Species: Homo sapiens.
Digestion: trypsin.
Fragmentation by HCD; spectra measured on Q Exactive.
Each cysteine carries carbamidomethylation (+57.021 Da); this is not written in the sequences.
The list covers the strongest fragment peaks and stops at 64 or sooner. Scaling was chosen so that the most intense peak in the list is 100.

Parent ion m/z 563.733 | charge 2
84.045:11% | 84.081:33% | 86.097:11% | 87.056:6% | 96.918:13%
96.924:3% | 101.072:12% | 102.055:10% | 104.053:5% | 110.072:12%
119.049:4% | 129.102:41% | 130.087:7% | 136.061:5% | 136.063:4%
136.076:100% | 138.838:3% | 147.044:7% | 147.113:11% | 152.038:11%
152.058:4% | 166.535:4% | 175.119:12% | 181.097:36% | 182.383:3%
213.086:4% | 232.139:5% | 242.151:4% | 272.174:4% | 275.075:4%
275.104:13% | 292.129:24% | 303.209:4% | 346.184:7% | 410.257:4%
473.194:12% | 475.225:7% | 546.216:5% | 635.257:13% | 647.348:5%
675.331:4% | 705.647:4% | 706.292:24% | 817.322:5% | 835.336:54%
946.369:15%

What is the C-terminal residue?
R = arginine.

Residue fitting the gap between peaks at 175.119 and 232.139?
The distance between the peaks is 57.020, which fits the residue mass of glycine (G), 57.021.

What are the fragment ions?
84.045	imm. E-H2O
87.056	imm. N
101.072	imm. Q
102.055	imm. E
136.076	imm. Y
175.119	y1
232.139	y2
275.104	b2-NH3
292.129	b2
346.184	y3
473.194	y8-H2O^2
475.225	y4
635.257	y5
706.292	y6
817.322	y7-H2O
835.336	y7
946.369	y8-NH3

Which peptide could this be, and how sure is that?
  YQEACENGR [very high]